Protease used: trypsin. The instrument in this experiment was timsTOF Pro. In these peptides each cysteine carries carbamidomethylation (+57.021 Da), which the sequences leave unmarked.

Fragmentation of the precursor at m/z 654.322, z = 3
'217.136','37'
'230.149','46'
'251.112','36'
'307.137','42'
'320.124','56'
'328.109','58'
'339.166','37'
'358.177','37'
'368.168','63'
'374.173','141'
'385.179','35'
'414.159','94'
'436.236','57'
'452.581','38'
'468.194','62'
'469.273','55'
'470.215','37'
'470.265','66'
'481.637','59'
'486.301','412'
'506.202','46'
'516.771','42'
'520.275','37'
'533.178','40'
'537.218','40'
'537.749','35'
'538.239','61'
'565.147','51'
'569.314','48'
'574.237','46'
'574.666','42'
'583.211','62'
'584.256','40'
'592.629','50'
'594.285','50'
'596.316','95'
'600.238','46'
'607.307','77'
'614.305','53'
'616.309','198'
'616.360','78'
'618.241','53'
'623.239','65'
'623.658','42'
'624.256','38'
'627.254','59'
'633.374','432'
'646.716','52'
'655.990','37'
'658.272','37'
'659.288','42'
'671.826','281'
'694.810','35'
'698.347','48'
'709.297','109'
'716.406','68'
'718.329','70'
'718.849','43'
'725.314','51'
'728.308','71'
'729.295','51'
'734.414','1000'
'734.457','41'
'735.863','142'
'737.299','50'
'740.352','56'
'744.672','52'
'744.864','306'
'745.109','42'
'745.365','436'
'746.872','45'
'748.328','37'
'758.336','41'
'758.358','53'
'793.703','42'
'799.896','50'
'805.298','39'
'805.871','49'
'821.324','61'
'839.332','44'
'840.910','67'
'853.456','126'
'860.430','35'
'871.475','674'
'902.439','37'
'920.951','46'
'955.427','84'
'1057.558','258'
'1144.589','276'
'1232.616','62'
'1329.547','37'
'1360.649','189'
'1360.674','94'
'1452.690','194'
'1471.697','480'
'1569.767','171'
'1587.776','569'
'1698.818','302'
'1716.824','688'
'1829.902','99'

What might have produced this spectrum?
MLEVQESSWHTFPITR (99%)

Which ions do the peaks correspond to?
{"734.41": "y6", "1716.82": "y14", "871.48": "y7", "1587.78": "y13", "1471.70": "y12-NH3", "745.37": "y12²⁺ iso1", "633.37": "y5", "486.30": "y4", "744.86": "y12²⁺", "1698.82": "y14-H2O", "671.83": "y11-H2O²⁺", "1144.59": "y9", "1057.56": "y8", "616.31": "y10²⁺", "1569.77": "y13-H2O", "735.86": "y12-H2O²⁺", "374.17": "b3", "853.46": "y7-H2O", "1829.90": "y15", "1360.67": "y11", "607.31": "y10-H2O²⁺", "716.41": "y6-H2O", "436.24": "y7²⁺", "469.27": "y4-NH3", "520.28": "y8-H2O²⁺", "217.14": "a2"}